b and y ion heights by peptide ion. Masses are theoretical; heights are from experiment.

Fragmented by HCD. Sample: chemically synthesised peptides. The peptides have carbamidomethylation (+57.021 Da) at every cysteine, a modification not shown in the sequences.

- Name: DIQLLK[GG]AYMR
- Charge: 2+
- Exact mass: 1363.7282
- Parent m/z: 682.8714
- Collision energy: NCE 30
# mz,INTENSITY,label
175.119,1600,y1
229.118,2700,b2
306.159,1400,y2
357.177,7699,b3
391.703,500,y5^2+
448.245,600,y6^2+
469.223,2199,y3
470.261,3899,b4
504.787,500,y7^2+
540.260,5297,y4
568.816,1400,y8^2+
583.345,1100,b5
782.398,8197,y5
825.483,400,b6
895.482,9999,y6
1008.566,8798,y7
1136.625,3701,y8
END

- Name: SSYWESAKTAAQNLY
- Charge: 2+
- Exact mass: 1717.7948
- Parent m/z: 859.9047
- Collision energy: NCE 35
# mz,INTENSITY,label
175.071,3889,b2
182.081,7778,y1
295.165,7221,y2
338.135,9999,b3
409.208,1111,y3
524.214,8612,b4
537.267,2221,y4
556.256,1111,b10^2+
591.775,833,b11^2+
653.257,6943,b5
740.289,2500,b6
811.326,2500,b7
908.484,2778,y8
939.421,1111,b8
979.521,1944,y9
1040.468,4443,b9
1066.553,3332,y10
1111.505,3610,b10
1182.543,5000,b11
1195.595,1944,y11
1310.601,1944,b12
1424.644,2778,b13
END

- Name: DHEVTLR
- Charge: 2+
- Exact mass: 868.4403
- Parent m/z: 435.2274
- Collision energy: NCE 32
# mz,INTENSITY,label
175.119,4099,y1
253.093,8500,b2
288.203,400,y2
377.714,3000,y6^2+
382.136,1999,b3
389.251,1999,y3
488.319,5097,y4
617.362,9999,y5
END

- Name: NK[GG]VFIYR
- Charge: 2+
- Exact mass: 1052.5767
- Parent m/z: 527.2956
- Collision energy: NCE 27
# mz,INTENSITY,label
175.119,900,y1
338.182,1700,y2
357.188,3798,b2
451.266,1600,y3
456.257,2099,b3
470.274,3000,y6^2+
598.335,6401,y4
603.325,400,b4
697.403,9999,y5
716.409,500,b5
879.472,300,b6
939.541,500,y6
END

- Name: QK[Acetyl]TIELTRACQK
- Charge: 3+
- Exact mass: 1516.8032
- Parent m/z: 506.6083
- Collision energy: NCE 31
# mz,INTENSITY,label
147.113,1000,y1
275.171,100,y2
299.171,500,b2
382.198,400,y6^2+
435.202,100,y3
438.740,1500,y7^2+
503.261,4399,y8^2+
506.793,500,b8^2+
559.803,3200,y9^2+
610.327,9999,y10^2+
622.327,400,b10^2+
662.340,200,y5
686.356,800,b11^2+
695.380,700,y11^2+
763.388,700,y6
876.472,700,y7
1005.515,1500,y8
END

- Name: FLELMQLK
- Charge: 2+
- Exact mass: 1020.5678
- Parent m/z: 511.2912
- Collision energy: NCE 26
# mz,INTENSITY,label
147.113,300,y1
260.197,300,y2
261.160,3200,b2
388.255,400,y3
390.202,1000,b3
437.757,300,y7^2+
503.286,300,b4
519.296,1200,y4
632.380,2300,y5
761.423,9999,y6
874.507,1600,y7
END

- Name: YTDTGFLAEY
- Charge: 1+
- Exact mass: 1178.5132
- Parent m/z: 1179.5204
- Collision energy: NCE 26
# mz,INTENSITY,label
265.118,500,b2
311.124,800,y2
380.145,1100,b3
382.161,1000,y3
481.193,1300,b4
495.245,1400,y4
538.214,1600,b5
642.313,1300,y5
685.283,8998,b6
699.335,900,y6
798.367,9999,b7
800.383,1100,y7
869.404,9301,b8
915.409,600,y8
998.447,8398,b9
1016.457,300,y9
END

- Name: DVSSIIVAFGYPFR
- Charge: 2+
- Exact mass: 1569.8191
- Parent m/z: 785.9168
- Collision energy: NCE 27
# mz,INTENSITY,label
175.119,300,y1
215.103,1899,b2
302.135,700,b3
322.187,100,y2
389.167,900,b4
419.240,3200,y3
502.251,1800,b5
582.303,2199,y4
615.335,1700,b6
639.325,4199,y5
678.869,500,y12^2+
714.403,700,b7
785.440,9999,b8
786.393,6000,y6
857.430,5400,y7
932.509,200,b9
956.499,5497,y8
989.530,200,b10
1069.583,6298,y9
1182.667,800,y10
1269.699,400,y11
1356.731,900,y12
END

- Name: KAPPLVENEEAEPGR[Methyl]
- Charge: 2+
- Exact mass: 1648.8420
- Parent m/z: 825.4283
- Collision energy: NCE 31
# mz,INTENSITY,label
343.209,600,y3
543.289,200,y5
672.331,100,y6
677.336,500,y12^2+
725.862,9999,y13^2+
761.381,200,y14^2+
801.374,100,y7
915.417,300,y8
1044.459,500,y9
1143.528,300,y10
1256.612,100,y11
1307.648,100,b12
1353.664,600,y12
1450.717,200,y13
END

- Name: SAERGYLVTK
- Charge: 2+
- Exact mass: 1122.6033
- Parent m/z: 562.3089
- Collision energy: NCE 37
# mz,INTENSITY,label
147.113,4199,y1
159.076,400,b2
248.160,6098,y2
332.656,300,b6^2+
347.229,600,y3
389.198,300,b7^2+
418.753,200,y7^2+
444.220,800,b4
460.313,100,y4
489.256,300,b9^2+
501.242,300,b5
664.305,3899,b6
680.398,200,y6
777.389,9999,b7
876.457,5400,b8
977.505,900,b9
END

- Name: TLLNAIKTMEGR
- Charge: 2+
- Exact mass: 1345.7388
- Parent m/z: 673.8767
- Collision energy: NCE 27
# mz,INTENSITY,label
175.119,300,y1
215.139,4499,b2
232.140,2600,y2
328.223,1300,b3
361.183,300,y3
442.266,900,b4
453.247,300,y8^2+
492.223,1000,y4
510.269,3899,y9^2+
513.303,2700,b5
566.811,9999,y10^2+
593.271,4199,y5
623.353,1600,y11^2+
626.387,1300,b6
721.366,5600,y6
754.482,200,b7
834.450,3999,y7
905.487,2600,y8
1019.530,4399,y9
1115.613,1999,b10
1132.614,2500,y10
END